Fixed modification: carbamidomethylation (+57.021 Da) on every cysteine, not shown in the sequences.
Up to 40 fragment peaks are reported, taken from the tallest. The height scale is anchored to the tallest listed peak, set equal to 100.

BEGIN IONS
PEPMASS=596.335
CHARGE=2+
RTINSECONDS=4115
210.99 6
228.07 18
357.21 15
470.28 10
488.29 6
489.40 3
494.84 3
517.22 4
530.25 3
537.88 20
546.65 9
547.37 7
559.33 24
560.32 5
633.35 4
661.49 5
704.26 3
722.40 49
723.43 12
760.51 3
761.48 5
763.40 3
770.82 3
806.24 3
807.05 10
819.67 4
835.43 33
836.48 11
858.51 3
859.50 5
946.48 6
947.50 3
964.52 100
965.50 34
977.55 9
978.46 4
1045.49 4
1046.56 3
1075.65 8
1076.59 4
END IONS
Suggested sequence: VQELYAEIVK
Certainty: firm, 99%
Explained intensity: 81%
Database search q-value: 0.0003
Organism: Mesomycoplasma hyopneumoniae
Observed mass: 1190.655 Da
Residues the ladder does not order: E7-V9
Marked peaks:
210.99 b2-NH3
228.07 b2
357.21 b3
470.28 b4
488.29 y4
537.88 y9-H2O++
546.65 y9++
559.33 y5
560.32 y5 isotope
633.35 b5
704.26 b6
722.40 y6
723.43 y6 isotope
835.43 y7
836.48 y7 isotope
964.52 y8
965.50 y8 isotope
1045.49 b9
1046.56 b9 isotope
1075.65 y9-NH3
1076.59 y9-NH3 isotope

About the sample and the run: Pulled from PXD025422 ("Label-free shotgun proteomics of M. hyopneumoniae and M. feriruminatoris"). The study covers Mesomycoplasma hyopneumoniae 232 and Mycoplasma feriruminatoris. Experimental condition: strain: 232; material: cells; medium: Hayflick medium without glucose with 0.5% sodium pyruvate; time: 48 h growth. The enzyme used for digestion was trypsin. MS2 spectra: CID, acquired on LTQ Orbitrap Velos. The fragment scans are low resolution (about ±0.5 m/z).